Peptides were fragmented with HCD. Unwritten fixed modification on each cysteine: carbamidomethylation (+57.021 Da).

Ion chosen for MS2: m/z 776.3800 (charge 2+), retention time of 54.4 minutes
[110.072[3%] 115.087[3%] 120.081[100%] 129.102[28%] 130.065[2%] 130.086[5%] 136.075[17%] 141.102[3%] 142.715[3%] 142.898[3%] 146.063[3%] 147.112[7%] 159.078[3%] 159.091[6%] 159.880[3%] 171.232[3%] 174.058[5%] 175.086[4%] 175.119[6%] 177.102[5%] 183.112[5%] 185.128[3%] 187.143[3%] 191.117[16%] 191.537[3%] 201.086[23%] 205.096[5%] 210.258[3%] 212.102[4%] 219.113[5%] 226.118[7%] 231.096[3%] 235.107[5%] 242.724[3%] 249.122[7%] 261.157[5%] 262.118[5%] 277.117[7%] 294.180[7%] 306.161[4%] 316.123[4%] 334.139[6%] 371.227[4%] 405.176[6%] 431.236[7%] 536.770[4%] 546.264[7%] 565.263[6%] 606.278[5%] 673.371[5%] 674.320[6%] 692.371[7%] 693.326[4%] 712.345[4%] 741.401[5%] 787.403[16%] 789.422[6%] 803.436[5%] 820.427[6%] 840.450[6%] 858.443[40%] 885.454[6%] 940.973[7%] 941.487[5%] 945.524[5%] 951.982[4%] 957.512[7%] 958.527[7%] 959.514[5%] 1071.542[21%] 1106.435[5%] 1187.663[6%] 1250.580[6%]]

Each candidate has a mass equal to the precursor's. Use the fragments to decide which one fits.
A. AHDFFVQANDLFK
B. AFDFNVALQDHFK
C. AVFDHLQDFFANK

Option B, AFDFNVALQDHFK. b and y ions with a match: 2 for A, 11 for B and 2 for C.

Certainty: very high
Explained peaks:
y1 147.112
y2 294.180
y3 431.236
y4 546.264
y5 674.320
y6 787.403
y7 858.443
y8 957.512
y9 1071.542
b2 219.113
b3 334.139
y1-H2O 129.102
y1-NH3 130.086
b3-H2O 316.123
a2 191.117
AL internal 185.128
FN internal 262.118
Imm-H 110.072
Imm-F 120.081